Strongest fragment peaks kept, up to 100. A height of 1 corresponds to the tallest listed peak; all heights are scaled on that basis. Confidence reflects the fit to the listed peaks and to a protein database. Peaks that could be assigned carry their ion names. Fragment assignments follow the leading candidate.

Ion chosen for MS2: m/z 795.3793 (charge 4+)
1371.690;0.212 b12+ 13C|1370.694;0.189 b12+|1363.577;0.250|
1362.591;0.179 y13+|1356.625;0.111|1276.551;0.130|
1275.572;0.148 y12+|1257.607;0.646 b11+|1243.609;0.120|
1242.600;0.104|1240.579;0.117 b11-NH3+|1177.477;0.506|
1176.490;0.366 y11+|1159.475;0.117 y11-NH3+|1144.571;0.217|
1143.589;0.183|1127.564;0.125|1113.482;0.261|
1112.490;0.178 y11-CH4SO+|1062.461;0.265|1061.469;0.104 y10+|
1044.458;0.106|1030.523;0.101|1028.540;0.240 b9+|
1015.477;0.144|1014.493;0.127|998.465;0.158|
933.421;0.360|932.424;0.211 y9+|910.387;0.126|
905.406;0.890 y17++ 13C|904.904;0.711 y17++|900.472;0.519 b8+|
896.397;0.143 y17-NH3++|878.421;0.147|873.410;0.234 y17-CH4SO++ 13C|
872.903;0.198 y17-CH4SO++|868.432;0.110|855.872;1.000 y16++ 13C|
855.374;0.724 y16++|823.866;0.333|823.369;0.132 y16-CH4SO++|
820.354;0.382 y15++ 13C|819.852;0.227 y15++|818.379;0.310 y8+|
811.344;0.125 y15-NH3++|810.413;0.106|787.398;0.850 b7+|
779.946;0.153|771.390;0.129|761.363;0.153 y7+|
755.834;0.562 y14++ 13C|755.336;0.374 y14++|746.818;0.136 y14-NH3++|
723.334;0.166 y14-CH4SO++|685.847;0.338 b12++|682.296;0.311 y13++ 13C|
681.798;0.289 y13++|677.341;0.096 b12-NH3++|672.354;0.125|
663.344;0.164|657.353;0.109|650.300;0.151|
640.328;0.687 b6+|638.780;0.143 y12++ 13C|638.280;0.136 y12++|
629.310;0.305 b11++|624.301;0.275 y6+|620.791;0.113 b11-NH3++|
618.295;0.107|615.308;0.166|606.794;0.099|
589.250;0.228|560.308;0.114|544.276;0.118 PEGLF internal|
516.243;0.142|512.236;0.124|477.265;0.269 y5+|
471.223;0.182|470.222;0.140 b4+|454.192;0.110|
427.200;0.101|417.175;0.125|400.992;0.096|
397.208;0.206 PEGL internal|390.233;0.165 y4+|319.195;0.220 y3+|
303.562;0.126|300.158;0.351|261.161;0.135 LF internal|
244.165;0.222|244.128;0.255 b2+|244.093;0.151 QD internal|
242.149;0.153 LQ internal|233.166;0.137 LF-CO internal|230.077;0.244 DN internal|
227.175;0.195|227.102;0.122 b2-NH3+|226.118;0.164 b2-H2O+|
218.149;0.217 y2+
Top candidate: KDPEGLFLQDNIVAEFSVDENGHM[Oxidation]SATAK
ID confidence: 0.99
Not ruled out: none found
Modified residues: oxidation on M24
Calculated monoisotopic mass: 3177.4925 Da

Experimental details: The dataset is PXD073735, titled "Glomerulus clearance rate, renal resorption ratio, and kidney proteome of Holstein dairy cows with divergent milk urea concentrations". The specimen is from Bos taurus. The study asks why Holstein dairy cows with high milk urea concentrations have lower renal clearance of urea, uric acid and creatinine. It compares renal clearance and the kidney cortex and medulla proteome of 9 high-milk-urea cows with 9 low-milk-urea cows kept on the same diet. The sample: strain: German Holstein; material: kidney cortex and medulla; medium: total mixed ration, 15% crude protein. The enzyme used for digestion was trypsin. The instrument used was Q Exactive HF.